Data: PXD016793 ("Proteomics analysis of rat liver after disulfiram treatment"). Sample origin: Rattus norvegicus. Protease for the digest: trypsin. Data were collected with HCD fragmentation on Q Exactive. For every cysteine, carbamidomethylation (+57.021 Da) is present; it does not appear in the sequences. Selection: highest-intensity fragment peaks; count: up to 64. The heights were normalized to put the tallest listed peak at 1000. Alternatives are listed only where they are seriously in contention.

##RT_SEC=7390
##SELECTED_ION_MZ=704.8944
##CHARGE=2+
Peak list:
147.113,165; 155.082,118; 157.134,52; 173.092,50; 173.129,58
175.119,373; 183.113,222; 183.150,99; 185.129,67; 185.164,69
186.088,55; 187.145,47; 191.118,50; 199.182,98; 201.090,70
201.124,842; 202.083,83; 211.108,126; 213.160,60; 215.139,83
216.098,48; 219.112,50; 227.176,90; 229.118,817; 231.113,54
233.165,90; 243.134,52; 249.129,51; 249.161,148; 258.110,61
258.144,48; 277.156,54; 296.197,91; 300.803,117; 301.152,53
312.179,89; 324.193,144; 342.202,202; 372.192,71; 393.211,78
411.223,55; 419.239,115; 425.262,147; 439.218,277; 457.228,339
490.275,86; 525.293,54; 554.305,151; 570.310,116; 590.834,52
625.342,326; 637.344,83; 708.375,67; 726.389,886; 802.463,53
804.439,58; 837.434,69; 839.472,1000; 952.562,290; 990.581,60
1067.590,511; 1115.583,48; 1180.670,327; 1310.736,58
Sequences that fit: {"EVLDILTAELHR": "very strong, 99%"}
Modified residues: none; Elemental formula: C62H105N17O20; Precursor mass error: +1.5 ppm; Intensity explained: 75%; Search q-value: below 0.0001; Protein: 2-Hydroxyacid oxidase 2 (Hao2, Q07523); Location: 319-330; Species: Rattus norvegicus
Assignments:
155.082 internal TA-H2O
173.092 internal TA
175.119 y1
185.164 internal VL-CO
187.145 internal LT-CO
199.182 internal IL-CO
201.124 a2
211.108 b2-H2O
213.160 internal VL
215.139 internal LT
227.176 internal IL
229.118 b2
243.134 internal EL
312.179 y2
324.193 b3-H2O
342.202 b3
425.262 y3
439.218 b4-H2O
457.228 b4
525.293 y9-H2O 2+
554.305 y4
570.310 b5
590.834 y10 2+
625.342 y5
708.375 y6-H2O
726.389 y6
839.472 y7
952.562 y8
1067.590 y9
1180.670 y10